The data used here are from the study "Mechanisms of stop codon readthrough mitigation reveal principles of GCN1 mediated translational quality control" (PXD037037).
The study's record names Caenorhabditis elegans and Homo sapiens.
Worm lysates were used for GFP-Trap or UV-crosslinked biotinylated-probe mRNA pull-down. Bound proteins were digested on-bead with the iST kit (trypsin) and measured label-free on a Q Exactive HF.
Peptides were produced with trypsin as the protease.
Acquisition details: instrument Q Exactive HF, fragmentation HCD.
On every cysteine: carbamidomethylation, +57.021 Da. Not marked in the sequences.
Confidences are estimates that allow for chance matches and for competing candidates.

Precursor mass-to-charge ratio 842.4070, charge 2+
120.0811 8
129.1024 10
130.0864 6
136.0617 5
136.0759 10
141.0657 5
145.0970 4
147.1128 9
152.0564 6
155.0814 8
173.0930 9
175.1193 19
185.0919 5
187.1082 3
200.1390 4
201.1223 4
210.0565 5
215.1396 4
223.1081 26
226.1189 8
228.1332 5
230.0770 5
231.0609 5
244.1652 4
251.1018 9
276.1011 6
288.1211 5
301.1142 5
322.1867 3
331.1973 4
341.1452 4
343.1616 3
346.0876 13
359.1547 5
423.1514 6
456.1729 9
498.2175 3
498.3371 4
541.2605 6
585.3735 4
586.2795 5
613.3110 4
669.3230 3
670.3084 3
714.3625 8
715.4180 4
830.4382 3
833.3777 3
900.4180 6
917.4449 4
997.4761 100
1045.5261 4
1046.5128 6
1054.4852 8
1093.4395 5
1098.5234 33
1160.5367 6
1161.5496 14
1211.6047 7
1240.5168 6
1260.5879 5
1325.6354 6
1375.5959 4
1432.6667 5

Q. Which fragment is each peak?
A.
120.08 → Imm-F
136.08 → Imm-Y
145.10 → a2
155.08 → b2-H2O
173.09 → b2
175.12 → y1
200.14 → NL-CO internal
215.14 → LT internal
226.12 → b3-H2O
228.13 → NL internal
230.08 → DN internal
288.12 → TAD internal
301.11 → ADN internal
322.19 → y2
341.15 → b4-H2O
343.16 → DNL internal
359.15 → b4
456.17 → b5-NH3
541.26 → y9-NH3++
586.28 → b6
613.31 → y4
669.32 → b7-H2O
670.31 → b7-NH3
714.36 → y5
900.42 → y7
997.48 → y8
1054.49 → b11-NH3
1098.52 → y9
1211.60 → y10
1325.64 → y11

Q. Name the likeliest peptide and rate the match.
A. ATADNLTPGETYQFR (firm, 99%)

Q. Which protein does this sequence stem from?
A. Twitchin (unc-22, Q23551, Caenorhabditis elegans), residues 3815 to 3829.

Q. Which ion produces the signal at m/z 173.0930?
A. Ion b2 is the peak at m/z 173.0930: the first 2 residues (AT), charge 1+.

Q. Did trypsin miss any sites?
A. It has none.

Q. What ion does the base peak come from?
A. The peak at m/z 997.4761 is assigned to y8, which represents the last 8 residues (PGETYQFR), charge 1+.